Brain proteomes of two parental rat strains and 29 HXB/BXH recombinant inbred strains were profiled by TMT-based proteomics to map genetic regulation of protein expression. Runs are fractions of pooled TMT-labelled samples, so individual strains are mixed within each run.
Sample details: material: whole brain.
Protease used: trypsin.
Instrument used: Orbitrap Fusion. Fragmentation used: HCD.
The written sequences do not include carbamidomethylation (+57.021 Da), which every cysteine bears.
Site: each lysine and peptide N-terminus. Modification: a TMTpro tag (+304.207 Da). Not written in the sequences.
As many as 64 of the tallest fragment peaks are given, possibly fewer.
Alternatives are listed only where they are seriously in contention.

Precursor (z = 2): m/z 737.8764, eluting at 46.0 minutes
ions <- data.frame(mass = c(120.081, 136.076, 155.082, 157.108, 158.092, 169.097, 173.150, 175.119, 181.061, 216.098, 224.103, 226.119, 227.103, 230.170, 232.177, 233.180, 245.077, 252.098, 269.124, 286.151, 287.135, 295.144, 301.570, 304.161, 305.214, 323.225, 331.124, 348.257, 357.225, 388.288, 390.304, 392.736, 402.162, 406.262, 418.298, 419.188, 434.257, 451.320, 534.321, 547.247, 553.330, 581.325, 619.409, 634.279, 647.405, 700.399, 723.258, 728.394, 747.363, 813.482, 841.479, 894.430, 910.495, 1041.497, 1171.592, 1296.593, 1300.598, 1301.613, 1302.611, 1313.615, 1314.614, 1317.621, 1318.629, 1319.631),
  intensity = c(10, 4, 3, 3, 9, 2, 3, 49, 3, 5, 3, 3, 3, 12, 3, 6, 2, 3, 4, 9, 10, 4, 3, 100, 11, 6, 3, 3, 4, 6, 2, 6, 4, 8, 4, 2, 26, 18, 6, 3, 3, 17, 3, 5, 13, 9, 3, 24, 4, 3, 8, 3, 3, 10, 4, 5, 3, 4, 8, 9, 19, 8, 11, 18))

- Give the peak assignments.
  120.081 [imm(F)], 157.108 [y1-H2O], 158.092 [y1-NH3], 175.119 [y1], 216.098 [int SQ], 245.077 [int DE], 286.151 [y2-H2O], 287.135 [y2-NH3], 295.144 [int FF], 304.161 [y2], 305.214 [tag ion], 331.124 [int SQD], 402.162 [y3-NH3], 406.262 [a1], 419.188 [y3], 434.257 [b1], 547.247 [y4], 553.330 [a2], 581.325 [b2], 634.279 [y5], 700.399 [a3], 728.394 [b3], 747.363 [y6], 813.482 [a4], 841.479 [b4], 894.430 [y7], 910.495 [b5-H2O], 1041.497 [y8], 1171.592 [b7]

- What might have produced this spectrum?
  EFFISQDER (0.99)

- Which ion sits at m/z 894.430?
  m/z 894.430, ion y7, the last 7 residues (FISQDER), charge 1+.

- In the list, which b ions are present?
  b1, b2, b3, b4 and b7.

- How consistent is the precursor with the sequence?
  The calculated m/z equals 737.8785; accordingly, the error equals -2.8 ppm.

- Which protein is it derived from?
  tRNA-yW synthesizing protein 5 (Tyw5, D3ZY75), residues 96 to 104.